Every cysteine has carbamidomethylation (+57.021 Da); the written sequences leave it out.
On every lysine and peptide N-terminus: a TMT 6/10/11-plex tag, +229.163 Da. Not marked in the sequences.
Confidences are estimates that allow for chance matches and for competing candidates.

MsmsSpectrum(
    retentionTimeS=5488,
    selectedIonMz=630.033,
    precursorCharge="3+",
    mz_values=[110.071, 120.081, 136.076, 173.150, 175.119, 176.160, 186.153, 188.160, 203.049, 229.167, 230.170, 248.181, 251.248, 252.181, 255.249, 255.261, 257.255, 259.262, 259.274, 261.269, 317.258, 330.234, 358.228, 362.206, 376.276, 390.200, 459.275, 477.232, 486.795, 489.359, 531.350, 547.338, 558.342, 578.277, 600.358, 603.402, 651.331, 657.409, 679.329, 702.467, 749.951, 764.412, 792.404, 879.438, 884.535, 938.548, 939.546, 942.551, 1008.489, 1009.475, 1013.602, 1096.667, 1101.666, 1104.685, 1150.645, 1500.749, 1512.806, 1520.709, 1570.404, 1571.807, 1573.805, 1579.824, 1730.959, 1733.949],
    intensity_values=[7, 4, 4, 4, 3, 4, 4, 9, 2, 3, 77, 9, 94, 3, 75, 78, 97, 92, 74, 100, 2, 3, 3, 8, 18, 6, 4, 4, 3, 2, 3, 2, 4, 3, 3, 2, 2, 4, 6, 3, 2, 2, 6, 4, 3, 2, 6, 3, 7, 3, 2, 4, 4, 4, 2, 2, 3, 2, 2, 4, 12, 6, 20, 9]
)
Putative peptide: CSTTISEFKK
P(correct): 90%
Modified residues: only the fixed ones
Matched intensity: 17%
Cleavages seen: 8 of 9
Order not shown by the fragments: F8-K9
Marked peaks: 376.276 is y1+ +K, 1096.667 is y5+, 749.951 is y9++, 390.200 is b1+ +C, 477.232 is b2+ +S, 578.277 is b3+ +T, 679.329 is b4+ +T, 792.404 is b5+ +I, 879.438 is b6+ +S, 1008.489 is b7+ +E, 1512.806 is b9+ +FK, 362.206 is a1+, 651.331 is a4+, 764.412 is a5+, 120.081 is imm. F, 230.170 is whole tag

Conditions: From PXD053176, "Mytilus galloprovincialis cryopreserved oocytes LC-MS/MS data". Sample source (organism): Mytilus galloprovincialis. The proteins had been digested by trypsin. Data acquired on LTQ Orbitrap Elite.